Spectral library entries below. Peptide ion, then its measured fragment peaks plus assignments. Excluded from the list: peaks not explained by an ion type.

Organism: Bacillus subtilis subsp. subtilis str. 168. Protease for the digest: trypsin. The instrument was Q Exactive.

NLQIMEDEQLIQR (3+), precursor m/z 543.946
m/z 101.0714, Int. 0.456 (Q immonium) / m/z 102.0555, Int. 0.308 (E immonium) / m/z 104.0532, Int. 0.241 (M immonium) / m/z 175.1192, Int. 0.547 (y1) / m/z 199.1809, Int. 0.409 (int(LI-CO)) / m/z 200.1396, Int. 0.635 (a2) / m/z 214.1552, Int. 0.153 (int(LQ-CO)) / m/z 227.0674, Int. 0.097 (int(ED-H2O)) / m/z 227.1766, Int. 0.084 (int(LI)) / m/z 228.1352, Int. 0.234 (b2) /
m/z 242.1499, Int. 0.249 (int(LQ)) / m/z 245.0775, Int. 0.186 (int(ED)) / m/z 261.0911, Int. 0.091 (int(ME)) / m/z 286.1514, Int. 0.181 (y2-NH3) / m/z 303.1776, Int. 0.628 (y2) / m/z 339.1671, Int. 0.085 (b3-NH3) / m/z 356.1945, Int. 0.734 (b3) / m/z 416.2621, Int. 1.000 (y3) / m/z 469.2777, Int. 0.344 (b4) / m/z 529.3466, Int. 0.812 (y4) /
m/z 640.3810, Int. 0.159 (y5-NH3) / m/z 657.4069, Int. 0.328 (y5) / m/z 786.4478, Int. 0.103 (y6) / m/z 901.4759, Int. 0.086 (y7)
Match confidence: 0.99